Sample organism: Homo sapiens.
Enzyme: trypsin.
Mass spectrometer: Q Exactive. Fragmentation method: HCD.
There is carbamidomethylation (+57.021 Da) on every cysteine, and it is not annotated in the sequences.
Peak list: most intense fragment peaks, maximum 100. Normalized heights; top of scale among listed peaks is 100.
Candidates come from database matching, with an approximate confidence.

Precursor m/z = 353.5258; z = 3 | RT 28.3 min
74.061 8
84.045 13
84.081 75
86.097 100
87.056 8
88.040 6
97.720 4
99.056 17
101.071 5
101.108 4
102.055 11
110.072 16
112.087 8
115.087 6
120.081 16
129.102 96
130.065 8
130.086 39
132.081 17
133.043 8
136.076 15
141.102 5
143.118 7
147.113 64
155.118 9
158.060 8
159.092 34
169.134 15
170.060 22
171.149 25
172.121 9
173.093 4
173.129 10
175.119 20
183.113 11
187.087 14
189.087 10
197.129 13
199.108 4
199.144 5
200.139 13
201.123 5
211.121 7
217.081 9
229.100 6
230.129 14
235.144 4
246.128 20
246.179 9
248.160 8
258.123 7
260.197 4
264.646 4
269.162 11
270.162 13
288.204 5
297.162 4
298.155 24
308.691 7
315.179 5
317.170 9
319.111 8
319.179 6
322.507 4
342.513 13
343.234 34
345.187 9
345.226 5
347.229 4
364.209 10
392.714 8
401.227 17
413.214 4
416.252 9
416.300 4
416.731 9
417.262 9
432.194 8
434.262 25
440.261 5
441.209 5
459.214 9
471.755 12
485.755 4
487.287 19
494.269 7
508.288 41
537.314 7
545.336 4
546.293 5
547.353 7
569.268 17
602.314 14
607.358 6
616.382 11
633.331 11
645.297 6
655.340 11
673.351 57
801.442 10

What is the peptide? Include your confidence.
  AWKADGSPVK (0.99)

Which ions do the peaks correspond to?
* 74.061 = y1^2+
* 84.081 = Imm-K-NH3
* 88.040 = Imm-D
* 101.108 = Imm-K
* 129.102 = y1-H2O
* 130.086 = y1-NH3
* 147.113 = y1
* 159.092 = Imm-W
* 172.121 = y3^2+
* 230.129 = a2
* 235.144 = y5-H2O^2+
* 246.179 = y2
* 258.123 = b2
* 343.234 = y3
* 392.714 = y8-NH3^2+
* 401.227 = y8^2+
* 485.755 = y9-NH3^2+
* 487.287 = y5
* 494.269 = y9^2+
* 602.314 = y6
* 655.340 = y7-H2O
* 673.351 = y7
* 801.442 = y8

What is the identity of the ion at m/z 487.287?
At m/z 487.287 the ion is y5, which denotes the last 5 residues (GSPVK), charge 1+.

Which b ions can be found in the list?
b2.

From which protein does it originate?
Immunoglobulin lambda-1 light chain (P0DOX8), residues 151 to 160 (shared; other genes: 3).

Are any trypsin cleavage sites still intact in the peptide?
Missed cleavages: 1; C-terminal to K3.